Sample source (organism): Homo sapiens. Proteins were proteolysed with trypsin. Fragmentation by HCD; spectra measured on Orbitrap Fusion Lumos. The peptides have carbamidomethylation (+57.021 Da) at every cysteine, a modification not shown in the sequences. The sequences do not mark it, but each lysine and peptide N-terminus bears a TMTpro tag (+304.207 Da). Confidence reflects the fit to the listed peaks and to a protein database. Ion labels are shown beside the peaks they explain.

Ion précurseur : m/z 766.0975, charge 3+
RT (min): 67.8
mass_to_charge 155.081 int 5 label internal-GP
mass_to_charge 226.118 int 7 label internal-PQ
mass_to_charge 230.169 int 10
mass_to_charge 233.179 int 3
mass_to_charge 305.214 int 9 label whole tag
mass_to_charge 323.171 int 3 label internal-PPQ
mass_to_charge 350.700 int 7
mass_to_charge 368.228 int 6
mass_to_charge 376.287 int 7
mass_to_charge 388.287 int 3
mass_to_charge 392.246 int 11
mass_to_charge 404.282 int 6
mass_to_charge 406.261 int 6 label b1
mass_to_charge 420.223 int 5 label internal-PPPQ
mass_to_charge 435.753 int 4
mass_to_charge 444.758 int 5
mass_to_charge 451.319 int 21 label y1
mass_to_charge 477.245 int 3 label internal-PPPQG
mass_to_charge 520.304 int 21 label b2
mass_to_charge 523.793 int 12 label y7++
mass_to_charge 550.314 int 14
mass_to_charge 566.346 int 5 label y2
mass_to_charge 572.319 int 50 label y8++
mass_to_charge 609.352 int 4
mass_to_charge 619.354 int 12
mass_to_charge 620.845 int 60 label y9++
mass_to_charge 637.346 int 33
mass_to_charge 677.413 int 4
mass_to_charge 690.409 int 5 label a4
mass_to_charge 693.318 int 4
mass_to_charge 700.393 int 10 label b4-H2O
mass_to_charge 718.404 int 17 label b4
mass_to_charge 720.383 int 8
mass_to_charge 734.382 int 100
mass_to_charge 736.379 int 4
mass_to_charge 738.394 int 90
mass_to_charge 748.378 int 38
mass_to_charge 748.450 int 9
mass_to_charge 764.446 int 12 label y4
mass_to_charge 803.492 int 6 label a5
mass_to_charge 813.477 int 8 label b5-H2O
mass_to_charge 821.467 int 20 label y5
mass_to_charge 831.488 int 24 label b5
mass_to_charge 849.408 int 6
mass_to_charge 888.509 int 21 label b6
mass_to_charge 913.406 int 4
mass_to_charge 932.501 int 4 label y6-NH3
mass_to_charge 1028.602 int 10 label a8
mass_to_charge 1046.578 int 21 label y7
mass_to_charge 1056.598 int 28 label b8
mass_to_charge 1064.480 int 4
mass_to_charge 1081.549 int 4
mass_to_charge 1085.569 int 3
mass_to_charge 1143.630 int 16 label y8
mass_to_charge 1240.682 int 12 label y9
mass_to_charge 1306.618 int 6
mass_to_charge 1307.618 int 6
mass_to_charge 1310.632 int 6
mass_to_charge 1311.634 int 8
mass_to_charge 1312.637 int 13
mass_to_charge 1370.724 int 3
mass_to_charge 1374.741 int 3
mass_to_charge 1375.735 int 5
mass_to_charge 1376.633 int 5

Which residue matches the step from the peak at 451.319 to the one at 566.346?
Gap 115.027: aspartate (D), residue mass 115.027.

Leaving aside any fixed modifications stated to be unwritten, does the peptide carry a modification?
Nope.

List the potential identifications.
{"TNPTIGPAPPPQGPTDK": "99%"}

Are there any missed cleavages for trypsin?
No site was missed.

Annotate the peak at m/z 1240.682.
Ion: y9. m/z: 1240.682. Corresponds to the last 9 residues (PPPQGPTDK), charge 1+.

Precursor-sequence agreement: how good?
theoretical_mz=766.0979; error=-0.6 ppm.

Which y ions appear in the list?
y1, y2, y4, y5, y7, y8 and y9.